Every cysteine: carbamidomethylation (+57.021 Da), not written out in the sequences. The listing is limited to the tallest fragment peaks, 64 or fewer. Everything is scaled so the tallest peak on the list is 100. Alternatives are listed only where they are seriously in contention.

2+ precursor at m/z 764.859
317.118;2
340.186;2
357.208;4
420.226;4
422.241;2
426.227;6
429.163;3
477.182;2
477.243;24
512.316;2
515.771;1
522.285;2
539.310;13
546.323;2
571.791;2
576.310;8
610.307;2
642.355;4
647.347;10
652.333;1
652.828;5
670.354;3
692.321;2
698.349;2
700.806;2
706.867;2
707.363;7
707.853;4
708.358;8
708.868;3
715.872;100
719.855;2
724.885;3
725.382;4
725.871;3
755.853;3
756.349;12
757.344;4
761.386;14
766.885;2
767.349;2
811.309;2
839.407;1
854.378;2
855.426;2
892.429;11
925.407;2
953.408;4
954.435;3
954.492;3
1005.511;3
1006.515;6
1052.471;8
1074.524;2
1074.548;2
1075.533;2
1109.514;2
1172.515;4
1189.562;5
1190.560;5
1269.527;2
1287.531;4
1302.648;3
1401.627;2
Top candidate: KIDS[+79.9663]LMNAVGCLK
Probability correct: 0.99
Modified residues: phosphorylation on S4
Calculated mass: 1527.7190 Da
Cleavages seen: 11 of 12
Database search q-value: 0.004
Observed mass: 1527.703 Da
Peak identities:
317.118;2 unassigned
340.186;2 b_3-NH3+
357.208;4 b_3+
420.226;4 y_3+
422.241;2 unassigned
426.227;6 b_4-H3PO4+
429.163;3 unassigned
477.182;2 unassigned
477.243;24 y_4+
512.316;2 unassigned
515.771;1 unassigned
522.285;2 unassigned
539.310;13 b_5-H3PO4+
546.323;2 unassigned
571.791;2 unassigned
576.310;8 y_5+
610.307;2 unassigned
642.355;4 unassigned
647.347;10 y_6+
652.333;1 unassigned
652.828;5 unassigned
670.354;3 b_6-H3PO4+
692.321;2 unassigned
698.349;2 unassigned
700.806;2 y_12++
706.867;2 unassigned
707.363;7 unassigned
707.853;4 unassigned
708.358;8 unassigned
708.868;3 unassigned
715.872;100 precursor-H3PO4++
719.855;2 unassigned
724.885;3 unassigned
725.382;4 unassigned
725.871;3 unassigned
755.853;3 precursor-H2O++
756.349;12 precursor-NH3++
757.344;4 unassigned
761.386;14 y_7+
766.885;2 unassigned
767.349;2 unassigned
811.309;2 unassigned
839.407;1 unassigned
854.378;2 unassigned
855.426;2 b_8-H3PO4+
892.429;11 y_8+
925.407;2 a_8+
953.408;4 b_8+
954.435;3 unassigned
954.492;3 b_9-H3PO4+
1005.511;3 y_9+
1006.515;6 unassigned
1052.471;8 b_9+
1074.524;2 unassigned
1074.548;2 y_10-H3PO4+
1075.533;2 unassigned
1109.514;2 unassigned
1172.515;4 y_10+
1189.562;5 y_11-H3PO4+
1190.560;5 y_11-H3PO4+ 13C
1269.527;2 b_11+
1287.531;4 y_11+
1302.648;3 y_12-H3PO4+
1401.627;2 unassigned

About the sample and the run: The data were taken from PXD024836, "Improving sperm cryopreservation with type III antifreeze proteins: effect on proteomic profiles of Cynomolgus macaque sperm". Sample details: organism: Macaca fascicularis; material: sperm. The sample was digested using trypsin. Which instrument? timsTOF Pro.